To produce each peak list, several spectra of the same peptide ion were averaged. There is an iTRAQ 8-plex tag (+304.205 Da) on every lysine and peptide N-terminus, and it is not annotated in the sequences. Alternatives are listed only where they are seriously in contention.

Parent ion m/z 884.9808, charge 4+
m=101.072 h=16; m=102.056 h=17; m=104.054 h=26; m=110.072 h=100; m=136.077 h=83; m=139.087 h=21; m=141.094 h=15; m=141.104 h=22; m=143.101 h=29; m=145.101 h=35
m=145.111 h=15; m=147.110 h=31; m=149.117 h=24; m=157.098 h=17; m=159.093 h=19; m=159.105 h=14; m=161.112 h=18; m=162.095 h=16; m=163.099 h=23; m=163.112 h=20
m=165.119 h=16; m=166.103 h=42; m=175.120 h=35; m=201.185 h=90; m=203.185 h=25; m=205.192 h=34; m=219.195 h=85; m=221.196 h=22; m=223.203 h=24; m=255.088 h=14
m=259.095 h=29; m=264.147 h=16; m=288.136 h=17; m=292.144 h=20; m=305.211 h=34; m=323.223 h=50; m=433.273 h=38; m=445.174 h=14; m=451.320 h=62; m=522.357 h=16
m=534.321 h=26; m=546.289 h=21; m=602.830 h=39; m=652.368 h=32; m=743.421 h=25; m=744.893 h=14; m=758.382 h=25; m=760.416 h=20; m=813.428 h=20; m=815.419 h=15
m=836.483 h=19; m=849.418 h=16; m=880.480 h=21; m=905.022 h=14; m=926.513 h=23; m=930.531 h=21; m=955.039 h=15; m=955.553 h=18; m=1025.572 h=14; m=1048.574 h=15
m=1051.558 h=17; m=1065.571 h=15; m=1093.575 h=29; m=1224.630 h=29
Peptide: QTPEIGYMPGHLTWYFGEELKK - 90%
Modified residues: only the fixed ones
Chemical formula: C144[13C]21H250N37[15N]3O43S
Calculated mass: 3535.8942 Da
Cleavages seen: 9 of 21
Protein: Protein/nucleic acid deglycase 1 (hchA, P31658)
Protein positions: 216-237
Matched peaks:
m=101.072 h=16 (imm Q); m=102.056 h=17 (imm E); m=104.054 h=26 (imm M); m=110.072 h=100 (imm H); m=136.077 h=83 (imm Y); m=139.087 h=21 (?); m=141.094 h=15 (?); m=141.104 h=22 (?); m=143.101 h=29 (?); m=145.101 h=35 (?)
m=145.111 h=15 (?); m=147.110 h=31 (?); m=149.117 h=24 (?); m=157.098 h=17 (?); m=159.093 h=19 (imm W); m=159.105 h=14 (?); m=161.112 h=18 (?); m=162.095 h=16 (?); m=163.099 h=23 (?); m=163.112 h=20 (?)
m=165.119 h=16 (?); m=166.103 h=42 (?); m=175.120 h=35 (?); m=201.185 h=90 (?); m=203.185 h=25 (?); m=205.192 h=34 (?); m=219.195 h=85 (?); m=221.196 h=22 (?); m=223.203 h=24 (?); m=255.088 h=14 (?)
m=259.095 h=29 (?); m=264.147 h=16 (?); m=288.136 h=17 (?); m=292.144 h=20 (int PGH); m=305.211 h=34 (whole tag); m=323.223 h=50 (?); m=433.273 h=38 (b1); m=445.174 h=14 (?); m=451.320 h=62 (y1); m=522.357 h=16 (?)
m=534.321 h=26 (b2); m=546.289 h=21 (?); m=602.830 h=39 (?); m=652.368 h=32 (?); m=743.421 h=25 (?); m=744.893 h=14 (?); m=758.382 h=25 (b11++); m=760.416 h=20 (b4); m=813.428 h=20 (?); m=815.419 h=15 (?)
m=836.483 h=19 (?); m=849.418 h=16 (?); m=880.480 h=21 (precursor-H2O++++); m=905.022 h=14 (?); m=926.513 h=23 (y18+++); m=930.531 h=21 (b6); m=955.039 h=15 (y10++); m=955.553 h=18 (y10++ isotope); m=1025.572 h=14 (?); m=1048.574 h=15 (?)
m=1051.558 h=17 (?); m=1065.571 h=15 (?); m=1093.575 h=29 (b7); m=1224.630 h=29 (b8)

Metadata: Origin (species): Escherichia coli. Fragmentation = HCD.